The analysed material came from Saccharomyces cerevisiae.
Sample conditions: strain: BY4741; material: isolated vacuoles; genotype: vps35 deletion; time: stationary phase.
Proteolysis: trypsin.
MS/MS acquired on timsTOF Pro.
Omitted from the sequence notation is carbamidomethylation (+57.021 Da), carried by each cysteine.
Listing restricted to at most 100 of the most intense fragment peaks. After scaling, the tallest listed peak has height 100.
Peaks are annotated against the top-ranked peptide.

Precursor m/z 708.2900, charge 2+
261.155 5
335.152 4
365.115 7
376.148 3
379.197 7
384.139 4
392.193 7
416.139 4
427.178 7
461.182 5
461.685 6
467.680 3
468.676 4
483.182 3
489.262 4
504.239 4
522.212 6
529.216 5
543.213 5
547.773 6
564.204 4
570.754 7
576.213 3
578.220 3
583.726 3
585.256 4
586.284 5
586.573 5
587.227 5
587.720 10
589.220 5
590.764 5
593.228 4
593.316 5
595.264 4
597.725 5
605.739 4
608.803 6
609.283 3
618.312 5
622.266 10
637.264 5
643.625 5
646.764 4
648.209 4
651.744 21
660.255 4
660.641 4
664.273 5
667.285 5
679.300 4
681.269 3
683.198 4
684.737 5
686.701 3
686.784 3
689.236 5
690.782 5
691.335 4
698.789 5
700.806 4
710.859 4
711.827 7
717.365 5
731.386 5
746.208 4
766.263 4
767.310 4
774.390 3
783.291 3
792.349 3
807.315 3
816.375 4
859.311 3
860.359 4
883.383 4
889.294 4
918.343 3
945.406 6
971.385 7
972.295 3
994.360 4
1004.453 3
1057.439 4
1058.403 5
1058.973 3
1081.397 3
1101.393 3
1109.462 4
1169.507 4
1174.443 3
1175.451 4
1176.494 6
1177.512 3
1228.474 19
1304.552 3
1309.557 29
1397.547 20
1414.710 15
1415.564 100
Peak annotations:
261.155  y2
392.193  y3
971.385  y8
1058.403  y9
587.227  y10²⁺
651.744  y11²⁺
792.349  y7-CH4SO
578.220  y10-H2O²⁺
427.178  b4-H2O
689.236  b6-H2O
1415.564  p
Proposed peptide: IEDSDM[Oxidation]STEMNK
Reliability: 85%
Other contenders: n/a
Modifications: oxidation on M6; Elemental formula: C54H90N14O26S2; Explained intensity: 27%; Backbone bonds with an ion: 6 of 11; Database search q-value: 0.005